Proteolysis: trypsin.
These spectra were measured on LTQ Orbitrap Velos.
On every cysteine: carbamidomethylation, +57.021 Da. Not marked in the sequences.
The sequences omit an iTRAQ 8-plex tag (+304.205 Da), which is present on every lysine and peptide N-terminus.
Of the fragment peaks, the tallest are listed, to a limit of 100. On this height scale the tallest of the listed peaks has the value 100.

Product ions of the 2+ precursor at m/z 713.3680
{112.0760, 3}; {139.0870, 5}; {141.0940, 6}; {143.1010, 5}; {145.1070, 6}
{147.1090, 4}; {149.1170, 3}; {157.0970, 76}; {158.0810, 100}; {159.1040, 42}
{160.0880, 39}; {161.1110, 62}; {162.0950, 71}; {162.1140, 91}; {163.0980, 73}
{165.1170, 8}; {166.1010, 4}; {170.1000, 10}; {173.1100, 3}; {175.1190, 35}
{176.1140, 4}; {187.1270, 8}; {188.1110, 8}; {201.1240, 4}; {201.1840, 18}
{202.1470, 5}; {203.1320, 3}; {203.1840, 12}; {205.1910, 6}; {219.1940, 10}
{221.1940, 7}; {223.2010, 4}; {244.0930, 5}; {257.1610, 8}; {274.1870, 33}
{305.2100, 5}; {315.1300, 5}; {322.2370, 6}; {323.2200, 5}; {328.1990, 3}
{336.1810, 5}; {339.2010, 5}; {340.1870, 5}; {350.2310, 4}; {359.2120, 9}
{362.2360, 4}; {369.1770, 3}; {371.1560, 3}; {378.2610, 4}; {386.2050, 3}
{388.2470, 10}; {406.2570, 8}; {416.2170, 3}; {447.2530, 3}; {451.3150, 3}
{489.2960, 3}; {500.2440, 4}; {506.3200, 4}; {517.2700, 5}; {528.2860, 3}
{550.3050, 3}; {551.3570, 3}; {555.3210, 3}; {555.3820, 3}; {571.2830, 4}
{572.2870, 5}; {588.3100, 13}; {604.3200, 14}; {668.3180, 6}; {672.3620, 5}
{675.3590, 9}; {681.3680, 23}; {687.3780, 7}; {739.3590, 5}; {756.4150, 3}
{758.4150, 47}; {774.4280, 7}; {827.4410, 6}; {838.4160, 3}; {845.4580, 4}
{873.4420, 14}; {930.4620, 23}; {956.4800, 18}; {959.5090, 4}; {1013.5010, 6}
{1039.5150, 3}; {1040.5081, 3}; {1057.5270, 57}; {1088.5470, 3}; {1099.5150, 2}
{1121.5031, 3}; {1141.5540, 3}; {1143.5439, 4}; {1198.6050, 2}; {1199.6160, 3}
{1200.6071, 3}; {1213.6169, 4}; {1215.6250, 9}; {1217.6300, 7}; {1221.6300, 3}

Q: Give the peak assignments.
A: 175.1190 [y1 +R]; 274.1870 [y2 +V]; 517.2700 [y4 +NE]; 588.3100 [y5 +A]; 687.3780 [y6 +V]; 758.4150 [y7 +A]; 873.4420 [y8 +D]; 406.2570 [b1 +T]; 668.3180 [b3 +M[Oxidation]D]; 739.3590 [b4 +A]; 257.1610 [y2-NH3]; 386.2050 [y3-NH3]; 500.2440 [y4-NH3]; 571.2830 [y5-NH3]; 956.4800 [y9-CH4SO]; 489.2960 [b2-CH4SO]; 604.3200 [b3-CH4SO]; 675.3590 [b4-CH4SO]; 774.4280 [b5-CH4SO]; 959.5090 [b7-CH4SO]; 1088.5470 [b8-CH4SO]; 378.2610 [a1]; 681.3680 [prec-CH4SO²⁺]; 305.2100 [whole tag]

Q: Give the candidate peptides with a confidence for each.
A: TM[Oxidation]DAVANEVR - very strong

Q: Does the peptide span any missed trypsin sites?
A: None present.

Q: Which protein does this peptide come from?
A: NADP-dependent oxidoreductase domain-containing protein (PHATRDRAFT_42373, B7GDN9), residues 253 to 262.

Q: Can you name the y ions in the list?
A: y1, y2, y4, y5, y6, y7 and y8.